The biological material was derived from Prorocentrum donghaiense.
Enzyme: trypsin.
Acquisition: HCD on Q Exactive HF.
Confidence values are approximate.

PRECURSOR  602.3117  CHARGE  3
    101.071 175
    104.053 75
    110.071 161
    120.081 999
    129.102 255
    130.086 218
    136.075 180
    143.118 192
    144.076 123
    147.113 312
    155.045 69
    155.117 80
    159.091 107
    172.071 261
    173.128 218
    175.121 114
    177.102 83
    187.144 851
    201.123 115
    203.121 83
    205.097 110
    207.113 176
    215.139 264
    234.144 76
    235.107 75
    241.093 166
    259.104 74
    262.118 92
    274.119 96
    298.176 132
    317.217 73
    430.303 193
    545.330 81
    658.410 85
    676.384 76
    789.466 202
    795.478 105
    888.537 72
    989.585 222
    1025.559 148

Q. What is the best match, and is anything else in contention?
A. NGSFGFGITEHIDLGIK 0.99

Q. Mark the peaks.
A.
* 147.11 = y1 +K
* 317.22 = y3 +GI
* 430.30 = y4 +L
* 545.33 = y5 +D
* 658.41 = y6 +I
* 795.48 = y7 +H
* 1025.56 = y9 +TE
* 172.07 = b2 +NG
* 259.10 = b3 +S
* 129.10 = y1-H2O
* 130.09 = y1-NH3
* 155.05 = b2-NH3
* 241.09 = b3-H2O
* 144.08 = a2
* 177.10 = int. FG-CO
* 205.10 = int. FG
* 207.11 = int. SF-CO
* 235.11 = int. SF
* 262.12 = int. GFG
* 110.07 = imm(H)
* 120.08 = imm(F)
Probably mixed in: TLTVIDITLSK (2+, m/z 602.36): b2 215.14, y2 234.14, y6 676.38, y7 789.47, y8 888.54, y9 989.59